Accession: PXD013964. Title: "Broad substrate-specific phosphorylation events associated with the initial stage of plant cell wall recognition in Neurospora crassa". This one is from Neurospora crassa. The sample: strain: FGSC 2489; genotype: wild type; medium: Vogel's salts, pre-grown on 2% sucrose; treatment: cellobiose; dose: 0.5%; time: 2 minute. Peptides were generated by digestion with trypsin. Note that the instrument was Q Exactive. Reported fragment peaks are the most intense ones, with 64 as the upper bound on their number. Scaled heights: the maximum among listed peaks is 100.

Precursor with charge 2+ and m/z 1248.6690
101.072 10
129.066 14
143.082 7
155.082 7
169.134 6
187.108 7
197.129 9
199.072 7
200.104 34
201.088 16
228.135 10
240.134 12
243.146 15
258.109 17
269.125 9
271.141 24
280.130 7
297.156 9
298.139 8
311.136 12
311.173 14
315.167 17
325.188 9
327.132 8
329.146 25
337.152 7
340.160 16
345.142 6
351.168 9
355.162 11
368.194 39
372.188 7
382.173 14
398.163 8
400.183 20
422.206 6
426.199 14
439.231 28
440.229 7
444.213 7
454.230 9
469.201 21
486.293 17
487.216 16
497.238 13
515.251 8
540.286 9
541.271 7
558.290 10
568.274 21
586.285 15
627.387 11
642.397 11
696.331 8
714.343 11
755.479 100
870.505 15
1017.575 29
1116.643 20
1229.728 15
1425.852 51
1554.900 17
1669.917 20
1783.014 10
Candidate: AAGAESVQIDEPVLVFDLRPE[+14.0157]VK - 85%; or something unlisted - 15%
Elemental formula: C112H182N28O36
Calculated mass: 2495.3272 Da
Error: -1.5 ppm
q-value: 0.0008
Organism: Neurospora crassa
Residues the ladder does not order: P12-V13, P20-K23
What each peak is: {"486.293": "y4", "642.397": "y5", "755.479": "y6", "870.505": "y7", "1017.575": "y8", "1116.643": "y9", "1229.728": "y10", "1425.852": "y12", "1554.900": "y13", "1669.917": "y14", "1783.014": "y15", "143.082": "b2", "200.104": "b3", "271.141": "b4", "400.183": "b5", "487.216": "b6", "586.285": "b7", "714.343": "b8", "382.173": "b5-H2O", "469.201": "b6-H2O", "568.274": "b7-H2O", "696.331": "b8-H2O", "243.146": "a4", "372.188": "a5", "558.290": "a7", "129.066": "int(AG)", "169.134": "int(PV-CO)", "187.108": "int(SV)", "197.129": "int(PV)", "201.088": "int(AE)", "228.135": "int(VQ)", "258.109": "int(GAE)", "297.156": "int(SVQ-H2O)", "315.167": "int(SVQ)", "329.146": "int(AGAE)", "345.142": "int(GAES)", "444.213": "int(ESVQ)", "101.072": "imm. Q"}